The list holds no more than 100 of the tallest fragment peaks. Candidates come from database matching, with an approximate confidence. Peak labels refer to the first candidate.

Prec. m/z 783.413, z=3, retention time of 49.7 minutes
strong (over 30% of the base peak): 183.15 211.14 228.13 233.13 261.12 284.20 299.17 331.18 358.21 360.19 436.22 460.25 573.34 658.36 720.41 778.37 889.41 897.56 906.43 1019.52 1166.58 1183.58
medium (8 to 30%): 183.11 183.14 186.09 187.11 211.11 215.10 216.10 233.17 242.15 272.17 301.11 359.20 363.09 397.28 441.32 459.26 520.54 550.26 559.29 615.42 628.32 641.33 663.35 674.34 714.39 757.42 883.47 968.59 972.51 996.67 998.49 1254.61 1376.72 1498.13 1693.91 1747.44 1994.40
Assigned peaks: 436.22 y3 +SW[Oxidation]K, 550.26 y4 +N, 663.35 y5 +I, 778.37 y6 +D, 906.43 y7 +Q, 1019.52 y8 +I, 1166.58 y9 +F, 1376.72 y11 +PL, 228.13 b2 +LN, 299.17 b3 +A, 559.29 b5 +PY, 658.36 b6 +V, 757.42 b7 +V, 972.51 b9 +SQ, 331.18 y2-H2O, 889.41 y7-NH3, 211.11 b2-NH3, 641.33 b6-NH3, 358.21 internal-PLF, 360.19 internal-PYV, 459.26 internal-PYVV, 714.39 internal-PLFIQD
Likeliest peptide: LNAPYVVSQPLFIQDINSW[Oxidation]K (moderate)
Measured neutral mass: 2347.217 Da

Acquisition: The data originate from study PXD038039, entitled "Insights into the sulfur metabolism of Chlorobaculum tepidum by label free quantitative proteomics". The biological source of the sample is Chlorobaculum tepidum TLS. Protease for the digest: trypsin. Fragmentation was done with HCD.